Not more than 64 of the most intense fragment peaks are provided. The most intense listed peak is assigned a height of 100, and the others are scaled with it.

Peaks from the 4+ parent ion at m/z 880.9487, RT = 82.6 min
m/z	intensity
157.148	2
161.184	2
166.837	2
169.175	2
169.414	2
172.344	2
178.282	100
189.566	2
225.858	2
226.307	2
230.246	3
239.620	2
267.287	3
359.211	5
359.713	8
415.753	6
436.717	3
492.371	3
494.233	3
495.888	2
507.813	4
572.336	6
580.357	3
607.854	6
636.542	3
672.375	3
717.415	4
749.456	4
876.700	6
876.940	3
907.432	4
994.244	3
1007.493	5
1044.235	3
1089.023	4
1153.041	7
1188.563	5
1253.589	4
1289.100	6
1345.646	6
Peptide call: RNIPVHILAEAEYSIEEEM[Oxidation]TATPADFFVRR - low
Neutral mass: 3519.766 Da
Ions assigned: b6²⁺ 359.211; b7²⁺ 415.753; b9²⁺ 507.813; b10²⁺ 572.336; b5 580.357; b11²⁺ 607.854; b12²⁺ 672.375; b6 717.415

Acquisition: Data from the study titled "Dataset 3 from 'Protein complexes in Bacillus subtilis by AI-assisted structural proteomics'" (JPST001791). Sample origin: Bacillus subtilis subsp. subtilis str. 168. Sample details: strain: 168; material: cells, soluble proteome; treatment: in-cell crosslinking with DSSO; extract: crosslinked peptides enriched by cation exchange and size exclusion chromatography. Digestion: trypsin. Mass spectrometer used: Orbitrap Fusion Lumos.